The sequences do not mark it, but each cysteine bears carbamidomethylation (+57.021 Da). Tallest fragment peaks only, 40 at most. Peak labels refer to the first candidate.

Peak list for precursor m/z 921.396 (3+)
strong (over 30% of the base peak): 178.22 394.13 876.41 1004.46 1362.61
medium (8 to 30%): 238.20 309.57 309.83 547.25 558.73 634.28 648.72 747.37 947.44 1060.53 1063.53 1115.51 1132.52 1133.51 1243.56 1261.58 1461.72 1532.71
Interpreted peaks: 547.25 y4 | 634.28 y5 +S | 747.37 y6 +L | 876.41 y7 +E | 947.44 y8 +A | 1004.46 y9 +G | 1132.52 y10 +Q | 1261.58 y11 +E | 1362.61 y12 +T | 1532.71 y14 +AV | 394.13 b3 +YDD | 1115.51 y10-NH3 | 1243.56 y11-H2O
Assignment: YDDMATCMK(+114.04)AVTEQGAELSNEER
Reliability: 0.99
Calculated mass: 2761.1629 Da | Explained intensity: 62% | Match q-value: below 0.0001 | Source protein: 14-3-3 protein theta (YWHAQ, P27348) | Protein positions: 19-41 | Organism: Homo sapiens

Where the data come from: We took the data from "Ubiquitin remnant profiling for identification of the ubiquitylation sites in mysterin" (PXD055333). Biological source: Homo sapiens. Experimental condition: strain: HEK293T; material: cells; genotype: mysterin RING finger and ATPase mutant (H4014N/K2426A/K2775A) overexpression; extract: K-ε-GG ubiquitin remnant peptide enrichment. Proteins were digested with trypsin. The instrument was Orbitrap Fusion Lumos, and the fragmentation method was HCD.